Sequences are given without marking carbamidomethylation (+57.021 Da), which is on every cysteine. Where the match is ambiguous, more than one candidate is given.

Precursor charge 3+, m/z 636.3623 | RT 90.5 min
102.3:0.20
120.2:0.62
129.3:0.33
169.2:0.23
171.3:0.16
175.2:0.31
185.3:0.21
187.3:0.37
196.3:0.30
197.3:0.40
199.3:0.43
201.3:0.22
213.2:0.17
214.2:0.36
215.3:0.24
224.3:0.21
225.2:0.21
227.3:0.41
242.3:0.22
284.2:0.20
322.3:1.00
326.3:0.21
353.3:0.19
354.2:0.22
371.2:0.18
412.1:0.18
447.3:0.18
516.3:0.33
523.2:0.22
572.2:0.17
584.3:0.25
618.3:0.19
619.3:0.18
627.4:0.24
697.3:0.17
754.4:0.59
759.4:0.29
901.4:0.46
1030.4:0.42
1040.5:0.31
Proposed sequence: LIVVAEELPALNEPLMR
How sure: 90%
Formula: C86H147N21O25S
Calculated monoisotopic mass: 1906.0598 Da
Backbone bonds with an ion: 8 of 16
Measured neutral mass: 1906.065 Da
Residues the ladder does not order: A5-E7, P9-L11, N12-E13, P14-M16
Annotation: 175.2: y1, 199.3: a2, 213.2: b4++, 227.3: b2, 326.3: b3, 516.3: y4, 627.4: y5-H2O, 697.3: y12-H2O++, 754.4: b7, 759.4: y6, 1040.5: y9

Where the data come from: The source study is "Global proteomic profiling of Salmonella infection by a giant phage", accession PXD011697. Organism(s): Salmonella phage SPN3US. Sample conditions: material: cells; medium: M9CA medium with glucose. The protease used was trypsin. Instrument for these spectra: Orbitrap Fusion Lumos. Fragment m/z values are accurate only to about 0.5.